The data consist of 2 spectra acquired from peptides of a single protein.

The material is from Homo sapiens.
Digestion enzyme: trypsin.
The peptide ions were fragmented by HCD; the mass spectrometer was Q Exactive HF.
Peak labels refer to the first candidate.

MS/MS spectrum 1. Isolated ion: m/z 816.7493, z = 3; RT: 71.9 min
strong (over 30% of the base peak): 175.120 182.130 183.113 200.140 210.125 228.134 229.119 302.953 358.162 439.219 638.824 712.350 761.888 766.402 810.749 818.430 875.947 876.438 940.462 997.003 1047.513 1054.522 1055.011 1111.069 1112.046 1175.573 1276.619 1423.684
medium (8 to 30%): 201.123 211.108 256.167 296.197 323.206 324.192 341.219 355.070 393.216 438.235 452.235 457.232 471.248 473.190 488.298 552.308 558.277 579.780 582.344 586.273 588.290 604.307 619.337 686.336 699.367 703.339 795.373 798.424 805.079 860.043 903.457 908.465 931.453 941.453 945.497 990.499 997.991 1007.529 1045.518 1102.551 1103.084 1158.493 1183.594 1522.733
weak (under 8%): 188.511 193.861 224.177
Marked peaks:
m/z 175.12: y1
m/z 488.30: y4
m/z 619.34: y5
m/z 766.40: y6
m/z 903.46: y7
m/z 452.24: y7²⁺
m/z 990.50: y8
m/z 1047.51: y9
m/z 1175.57: y10
m/z 588.29: y10²⁺
m/z 1276.62: y11
m/z 638.82: y11²⁺
m/z 1423.68: y12
m/z 712.35: y12²⁺
m/z 1522.73: y13
m/z 761.89: y13²⁺
m/z 818.43: y14²⁺
m/z 875.95: y15²⁺
m/z 940.46: y16²⁺
m/z 997.00: y17²⁺
m/z 1054.52: y18²⁺
m/z 1111.07: y19²⁺
m/z 228.13: b2
m/z 341.22: b3
m/z 579.78: y10-NH3²⁺
m/z 703.34: y12-H2O²⁺
m/z 931.45: y16-H2O²⁺
m/z 1045.52: y18-H2O²⁺
m/z 1102.55: y19-NH3²⁺
m/z 210.13: b2-H2O
m/z 211.11: b2-NH3
m/z 323.21: b3-H2O
m/z 324.19: b3-NH3
m/z 438.24: b4-H2O
m/z 439.22: b4-NH3
m/z 552.31: b5-NH3
m/z 795.37: b7-H2O
m/z 908.47: b8-H2O
m/z 1007.53: b9-H2O
m/z 200.14: a2
m/z 810.75: precursor-H2O³⁺
m/z 201.12: LD-CO internal
m/z 229.12: LD internal
m/z 358.16: DLE internal
m/z 457.23: EDLV internal
m/z 471.25: LDLE internal
m/z 473.19: DLED internal
Plausible peptides:
1) QVLDLEDLVFTQGSHFMANKR	confident, 99%

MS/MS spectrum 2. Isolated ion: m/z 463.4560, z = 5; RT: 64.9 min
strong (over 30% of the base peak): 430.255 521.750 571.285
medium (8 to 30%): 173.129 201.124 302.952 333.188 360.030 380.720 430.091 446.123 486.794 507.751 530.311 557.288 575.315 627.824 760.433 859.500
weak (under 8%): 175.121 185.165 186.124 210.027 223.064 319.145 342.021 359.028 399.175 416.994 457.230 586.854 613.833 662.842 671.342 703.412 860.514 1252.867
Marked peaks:
m/z 175.12: y1
m/z 333.19: y3
m/z 575.32: y5
m/z 703.41: y6
m/z 760.43: y7
m/z 380.72: y7²⁺
m/z 859.50: y8
m/z 430.26: y8²⁺
m/z 486.79: y9²⁺
m/z 530.31: y10²⁺
m/z 586.85: y11²⁺
m/z 457.23: b8²⁺
m/z 521.75: b9²⁺
m/z 571.29: b10²⁺
m/z 627.82: b11²⁺
m/z 671.34: b12²⁺
m/z 173.13: LS-CO internal
m/z 186.12: GK internal
m/z 201.12: LS internal
Plausible peptides:
1) TRRDEPTGEVLSLVGKLEGTR	confident, 99%

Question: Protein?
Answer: U5 small nuclear ribonucleoprotein 200 kDa helicase (SNRNP200, O75643).